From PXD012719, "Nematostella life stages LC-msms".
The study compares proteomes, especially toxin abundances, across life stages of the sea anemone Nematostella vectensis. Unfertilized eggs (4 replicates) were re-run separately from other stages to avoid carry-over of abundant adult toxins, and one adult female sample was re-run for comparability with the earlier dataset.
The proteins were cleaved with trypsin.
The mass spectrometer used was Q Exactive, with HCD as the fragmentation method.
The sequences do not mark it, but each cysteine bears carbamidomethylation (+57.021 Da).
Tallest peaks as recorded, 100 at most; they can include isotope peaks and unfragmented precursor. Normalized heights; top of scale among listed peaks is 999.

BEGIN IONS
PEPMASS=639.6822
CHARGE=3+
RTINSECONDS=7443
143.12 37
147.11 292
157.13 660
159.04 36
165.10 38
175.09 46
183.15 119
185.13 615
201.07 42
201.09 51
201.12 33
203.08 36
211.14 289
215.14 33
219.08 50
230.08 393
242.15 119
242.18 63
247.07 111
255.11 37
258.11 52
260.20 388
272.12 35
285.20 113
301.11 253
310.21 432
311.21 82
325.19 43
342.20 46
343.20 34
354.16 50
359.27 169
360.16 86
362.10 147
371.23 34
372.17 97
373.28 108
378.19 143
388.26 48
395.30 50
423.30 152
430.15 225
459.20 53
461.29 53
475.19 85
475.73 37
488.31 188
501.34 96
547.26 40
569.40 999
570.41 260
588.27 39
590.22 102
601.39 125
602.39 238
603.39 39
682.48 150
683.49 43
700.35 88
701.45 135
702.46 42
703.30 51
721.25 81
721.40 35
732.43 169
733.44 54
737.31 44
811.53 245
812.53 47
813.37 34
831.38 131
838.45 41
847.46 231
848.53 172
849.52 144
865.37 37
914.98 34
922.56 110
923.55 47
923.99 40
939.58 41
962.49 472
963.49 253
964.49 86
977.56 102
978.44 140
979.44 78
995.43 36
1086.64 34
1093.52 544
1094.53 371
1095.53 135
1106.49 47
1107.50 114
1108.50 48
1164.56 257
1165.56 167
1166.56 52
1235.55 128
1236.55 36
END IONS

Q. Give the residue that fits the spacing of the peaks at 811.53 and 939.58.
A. Difference 128.05, in line with glutamine (Q) (residue mass 128.06).

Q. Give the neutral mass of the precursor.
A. 1916.025 Da, calculated as (m/z − 1.00728) × 3.

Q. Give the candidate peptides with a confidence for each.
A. AGISFHSMFQEIPLVIK
Confidence: near certain, 99%

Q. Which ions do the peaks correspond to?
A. 569.40 (y5), 310.21 (internal PLV), 260.20 (y2), 147.11 (y1), 570.41 (y5 13C), 811.53 (y7), 359.27 (y3), 423.30 (internal IPLV), 682.48 (y6), 978.44 (b9), 831.38 (b8), 1235.55 (b11), 242.15 (b3), 285.20 (y5++), 922.56 (y8-NH3), 372.17 (internal SFH), 700.35 (b7), 311.21 (internal PLV 13C), 979.44 (b9 13C), 242.18 (y2-H2O), 461.29 (y8-H2O++), 354.16 (internal SFH-H2O), 1106.49 (b10), 812.53 (y7 13C), 683.49 (y6 13C), 838.45 (y14++), 939.58 (y8), 1236.55 (b11 13C), 721.40 (y12++), 914.98 (y16-NH3++), 813.37 (b8-H2O)
Apparently also in the isolation window: LAMDDMIDILK/2 at m/z 639.33, with 185.13 (b2), 373.28 (y3), 488.31 (y4), 601.39 (y5), 732.43 (y6), 847.46 (y7), 962.49 (y8), 1093.52 (y9), 1164.56 (y10)